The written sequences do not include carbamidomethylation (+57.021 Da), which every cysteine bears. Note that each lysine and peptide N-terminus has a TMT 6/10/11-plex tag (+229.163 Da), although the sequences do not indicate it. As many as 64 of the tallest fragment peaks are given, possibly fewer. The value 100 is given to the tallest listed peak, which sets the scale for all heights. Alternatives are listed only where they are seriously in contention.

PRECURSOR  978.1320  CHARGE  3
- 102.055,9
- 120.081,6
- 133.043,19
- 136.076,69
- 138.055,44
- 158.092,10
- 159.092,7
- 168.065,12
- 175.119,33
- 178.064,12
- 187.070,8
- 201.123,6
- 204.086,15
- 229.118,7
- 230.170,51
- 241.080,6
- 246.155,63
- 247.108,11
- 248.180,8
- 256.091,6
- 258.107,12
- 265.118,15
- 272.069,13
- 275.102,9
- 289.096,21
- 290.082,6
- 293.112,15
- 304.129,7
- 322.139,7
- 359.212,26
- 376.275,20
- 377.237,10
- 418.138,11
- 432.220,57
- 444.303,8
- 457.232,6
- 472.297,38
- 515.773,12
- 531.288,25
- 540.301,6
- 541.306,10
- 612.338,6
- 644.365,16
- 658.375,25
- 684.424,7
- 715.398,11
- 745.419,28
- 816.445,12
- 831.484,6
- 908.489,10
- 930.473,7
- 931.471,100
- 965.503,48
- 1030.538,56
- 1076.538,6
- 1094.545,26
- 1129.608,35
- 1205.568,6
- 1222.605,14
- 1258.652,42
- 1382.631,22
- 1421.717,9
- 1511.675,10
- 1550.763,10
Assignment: EIWGTDVVEYECQEGYTLVGEAR
Reliability: 0.99
Elemental formula: C126[13C]4H195N30[15N]O44S
Monoisotopic mass: 2931.3799 Da
Precursor mass error: -2.0 ppm
Matched intensity: 83%
Bond coverage: 20 of 22
Species: Bos taurus
Order not shown by the fragments: T17-L18, G20-E21
Peaks accounted for:
- 102.055,9 immonium E
- 120.081,6 none
- 133.043,19 immonium C(cam)
- 136.076,69 immonium Y
- 138.055,44 none
- 158.092,10 y1-NH3
- 159.092,7 immonium W
- 168.065,12 none
- 175.119,33 y1
- 178.064,12 none
- 187.070,8 int(EG)
- 201.123,6 int(VE-CO)
- 204.086,15 none
- 229.118,7 int(VE)
- 230.170,51 tag ion
- 241.080,6 none
- 246.155,63 y2
- 247.108,11 int(YT-H2O)
- 248.180,8 none
- 256.091,6 none
- 258.107,12 int(QE)
- 265.118,15 int(YT)
- 272.069,13 int(EC-H2O)
- 275.102,9 int(EY-H2O)
- 289.096,21 int(CQ)
- 290.082,6 int(EC)
- 293.112,15 int(EY)
- 304.129,7 int(GYT-H2O)
- 322.139,7 int(GYT)
- 359.212,26 b1
- 376.275,20 none
- 377.237,10 none
- 418.138,11 int(ECQ)
- 432.220,57 y4
- 444.303,8 a2
- 457.232,6 none
- 472.297,38 b2
- 515.773,12 none
- 531.288,25 y5
- 540.301,6 none
- 541.306,10 none
- 612.338,6 none
- 644.365,16 none
- 658.375,25 b3
- 684.424,7 none
- 715.398,11 b4
- 745.419,28 y7
- 816.445,12 b5
- 831.484,6 none
- 908.489,10 y8
- 930.473,7 none
- 931.471,100 b6
- 965.503,48 y9
- 1030.538,56 b7
- 1076.538,6 y10-H2O
- 1094.545,26 y10
- 1129.608,35 b8
- 1205.568,6 y11-NH3
- 1222.605,14 y11
- 1258.652,42 b9
- 1382.631,22 y12
- 1421.717,9 b10
- 1511.675,10 y13
- 1550.763,10 b11

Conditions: Species of origin: Bos taurus. Enzyme used for proteolysis: trypsin. Measured on Q Exactive Plus.